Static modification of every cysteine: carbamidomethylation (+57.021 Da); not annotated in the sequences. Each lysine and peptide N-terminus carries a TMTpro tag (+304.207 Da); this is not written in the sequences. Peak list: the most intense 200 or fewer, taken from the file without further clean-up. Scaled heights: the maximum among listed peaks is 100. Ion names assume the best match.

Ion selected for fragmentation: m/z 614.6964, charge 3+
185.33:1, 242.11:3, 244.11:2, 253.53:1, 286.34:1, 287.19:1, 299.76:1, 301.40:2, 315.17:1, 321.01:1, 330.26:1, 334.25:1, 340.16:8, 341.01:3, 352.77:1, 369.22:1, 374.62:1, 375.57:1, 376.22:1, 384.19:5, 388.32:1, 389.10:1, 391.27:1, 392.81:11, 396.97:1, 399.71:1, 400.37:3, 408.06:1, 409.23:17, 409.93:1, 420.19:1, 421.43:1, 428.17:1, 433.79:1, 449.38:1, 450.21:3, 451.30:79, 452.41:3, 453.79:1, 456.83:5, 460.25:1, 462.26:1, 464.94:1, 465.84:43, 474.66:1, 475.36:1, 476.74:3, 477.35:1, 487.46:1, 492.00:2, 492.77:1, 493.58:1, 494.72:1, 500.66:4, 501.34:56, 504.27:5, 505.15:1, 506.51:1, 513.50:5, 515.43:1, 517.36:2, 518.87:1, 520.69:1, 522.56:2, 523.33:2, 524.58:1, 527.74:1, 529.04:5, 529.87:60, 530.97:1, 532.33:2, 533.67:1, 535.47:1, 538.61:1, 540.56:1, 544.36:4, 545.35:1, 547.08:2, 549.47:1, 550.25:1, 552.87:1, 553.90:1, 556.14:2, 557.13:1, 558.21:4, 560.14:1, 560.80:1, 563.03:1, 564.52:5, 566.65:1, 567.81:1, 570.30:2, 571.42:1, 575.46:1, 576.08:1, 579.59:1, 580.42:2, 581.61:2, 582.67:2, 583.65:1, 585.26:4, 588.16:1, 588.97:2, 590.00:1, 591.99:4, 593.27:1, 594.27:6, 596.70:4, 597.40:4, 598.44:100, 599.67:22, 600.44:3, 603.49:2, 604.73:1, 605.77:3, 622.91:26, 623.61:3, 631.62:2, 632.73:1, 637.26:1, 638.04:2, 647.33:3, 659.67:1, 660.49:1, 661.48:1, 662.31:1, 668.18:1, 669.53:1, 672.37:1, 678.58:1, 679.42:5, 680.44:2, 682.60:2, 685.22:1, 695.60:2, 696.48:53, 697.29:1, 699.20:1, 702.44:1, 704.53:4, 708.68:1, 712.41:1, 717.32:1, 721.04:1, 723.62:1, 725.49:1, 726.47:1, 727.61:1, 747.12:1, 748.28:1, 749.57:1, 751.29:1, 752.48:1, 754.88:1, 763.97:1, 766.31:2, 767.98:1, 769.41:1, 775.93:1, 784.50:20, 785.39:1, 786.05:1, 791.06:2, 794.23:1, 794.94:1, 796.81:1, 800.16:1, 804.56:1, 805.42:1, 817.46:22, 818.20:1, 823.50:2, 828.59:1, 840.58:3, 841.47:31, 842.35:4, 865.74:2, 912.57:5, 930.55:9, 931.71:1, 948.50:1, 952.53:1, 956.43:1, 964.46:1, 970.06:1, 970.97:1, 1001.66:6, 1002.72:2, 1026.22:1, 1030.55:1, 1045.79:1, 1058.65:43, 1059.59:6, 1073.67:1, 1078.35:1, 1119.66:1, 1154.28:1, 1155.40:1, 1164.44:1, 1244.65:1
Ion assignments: 451.30: y1 | 598.44: y2 | 784.50: y3 | 392.81: y3^2 | 841.47: y4 | 513.50: y6^2 | 647.33: b3 | 704.53: b4 | 817.46: b5 | 409.23: b5^2 | 930.55: b6 | 465.84: b6^2 | 1001.66: b7 | 501.34: b7^2 | 1058.65: b8 | 529.87: b8^2 | 622.91: b9^2 | 696.48: b10^2 | 400.37: b5-H2O^2 | 452.41: y1+i | 785.39: y3+i | 842.35: y4+i | 931.71: b6+i | 1002.72: b7+i | 1059.59: b8+i
Rank 1: DQVGILAGWFK
Assignment confidence: 99%
PTMs: only the fixed ones
Elemental formula: C75[13C]14H138N16[15N]4O21
Theoretical neutral mass: 1841.0697 Da
Intensity explained: 68%
Cleavages seen: 8 of 10
Source protein: Protein Smaug homolog 2 (SAMD4B, Q5PRF9)
Protein positions: 5-15
Organism: Homo sapiens
Observed mass: 1841.067 Da

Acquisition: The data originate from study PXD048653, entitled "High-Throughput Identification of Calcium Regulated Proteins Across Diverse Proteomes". Taxon: Homo sapiens. Conditions of this sample: strain: HEK293T; material: cell lysate, soluble fraction after heating; treatment: thermal gradient 42-62 °C (PISA); fraction: 3. Protein digestion was performed with trypsin. Acquisition details: instrument Orbitrap Eclipse, fragmentation CID. Fragment m/z values are accurate only to about 0.5.